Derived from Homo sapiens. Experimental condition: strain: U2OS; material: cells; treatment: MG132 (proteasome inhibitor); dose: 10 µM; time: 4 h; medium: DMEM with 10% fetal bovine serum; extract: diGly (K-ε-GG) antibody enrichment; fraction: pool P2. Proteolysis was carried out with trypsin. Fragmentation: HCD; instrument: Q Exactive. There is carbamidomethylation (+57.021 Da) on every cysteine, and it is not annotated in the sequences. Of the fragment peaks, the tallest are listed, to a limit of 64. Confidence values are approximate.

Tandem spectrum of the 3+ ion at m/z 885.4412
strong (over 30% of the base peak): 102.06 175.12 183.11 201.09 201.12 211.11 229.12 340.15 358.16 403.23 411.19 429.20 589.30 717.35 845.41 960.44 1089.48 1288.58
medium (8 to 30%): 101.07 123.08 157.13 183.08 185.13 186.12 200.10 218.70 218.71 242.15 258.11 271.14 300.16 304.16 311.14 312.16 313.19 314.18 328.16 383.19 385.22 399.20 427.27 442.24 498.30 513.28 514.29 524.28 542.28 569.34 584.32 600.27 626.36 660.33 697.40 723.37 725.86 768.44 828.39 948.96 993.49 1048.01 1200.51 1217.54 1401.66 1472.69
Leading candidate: EVEAIQAQAK(+114.04)ALAQEDQGAGEVER
Probability correct: 99%
Error: +2.8 ppm
Intensity explained: 86%
Bonds covered: 17 of 23
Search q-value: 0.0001
Measured neutral mass: 2653.302 Da
Order taken from the database: E1-V2, Q6-K10, G20-E21
Peak labels: 175.12 [y1] | 304.16 [y2] | 403.23 [y3] | 589.30 [y5] | 660.33 [y6] | 717.35 [y7] | 845.41 [y8] | 960.44 [y9] | 1089.48 [y10] | 1217.54 [y11] | 1288.58 [y12] | 1401.66 [y13] | 1472.69 [y14] | 229.12 [b2] | 358.16 [b3] | 429.20 [b4] | 542.28 [b5] | 385.22 [y3-H2O] | 828.39 [y8-NH3] | 1200.51 [y11-NH3] | 600.27 [y11-H2O²⁺] | 948.96 [y17-NH3²⁺] | 1048.01 [y19-H2O²⁺] | 211.11 [b2-H2O] | 340.15 [b3-H2O] | 411.19 [b4-H2O] | 524.28 [b5-H2O] | 723.37 [b7-H2O] | 102.06 [a1] | 201.12 [a2] | 514.29 [a5] | 157.13 [int(AI-CO)] | 183.08 [int(EA-H2O)] | 185.13 [int(AI)] | 200.10 [int(QA)] | 201.09 [int(EA)] | 242.15 [int(IQ)] | 258.11 [int(QE)] | 271.14 [int(AQA)] | 300.16 [int(VEA)] | 313.19 [int(AIQ)] | 314.18 [int(AK(+114.04))] | 328.16 [int(QAQ)] | 399.20 [int(QAQA)] | 427.27 [int(K(+114.04)AL)] | 442.24 [int(QAK(+114.04))] | 498.30 [int(AK(+114.04)AL)] | 513.28 [int(AQAK(+114.04))] | 101.07 [immonium Q]